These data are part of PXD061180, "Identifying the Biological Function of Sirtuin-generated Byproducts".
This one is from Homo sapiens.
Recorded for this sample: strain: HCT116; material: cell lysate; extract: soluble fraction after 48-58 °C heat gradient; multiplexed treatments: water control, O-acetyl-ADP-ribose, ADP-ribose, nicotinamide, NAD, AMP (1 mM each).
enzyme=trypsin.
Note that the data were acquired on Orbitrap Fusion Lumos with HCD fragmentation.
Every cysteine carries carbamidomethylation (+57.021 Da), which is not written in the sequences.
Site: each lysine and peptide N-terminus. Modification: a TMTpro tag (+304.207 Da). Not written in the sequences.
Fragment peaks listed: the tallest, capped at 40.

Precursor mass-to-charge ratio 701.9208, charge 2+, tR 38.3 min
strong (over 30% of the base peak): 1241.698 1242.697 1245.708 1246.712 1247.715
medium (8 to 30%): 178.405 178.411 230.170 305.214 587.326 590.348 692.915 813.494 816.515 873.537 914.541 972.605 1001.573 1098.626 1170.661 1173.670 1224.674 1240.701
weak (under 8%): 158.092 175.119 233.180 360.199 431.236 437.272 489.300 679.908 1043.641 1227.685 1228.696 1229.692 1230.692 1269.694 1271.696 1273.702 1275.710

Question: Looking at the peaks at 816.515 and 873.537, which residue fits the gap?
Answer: Difference 57.022, in line with glycine (G) (residue mass 57.021).

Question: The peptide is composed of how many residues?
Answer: Residues: 12.

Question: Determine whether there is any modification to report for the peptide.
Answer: Nope.

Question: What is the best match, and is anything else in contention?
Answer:
1. PSTIIGVAGAGR [high, 99%]

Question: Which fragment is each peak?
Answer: 158.092: y(1)-NH3, 175.119: y(1), 305.214: cleaved tag, 360.199: y(4), 431.236: y(5), 489.300: b(2), 587.326: y(7), 590.348: b(3), 692.915: prec-H2O(2+), 813.494: y(9), 816.515: b(5), 873.537: b(6), 914.541: y(10), 972.605: b(7), 1001.573: y(11), 1043.641: b(8)

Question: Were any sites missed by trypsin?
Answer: Zero.

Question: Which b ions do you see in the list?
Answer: b2, b3, b5, b6, b7 and b8.

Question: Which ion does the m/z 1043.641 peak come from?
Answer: The ion b(8) gives the peak at m/z 1043.641; it corresponds to the first 8 residues (PSTIIGVA), charge 1+.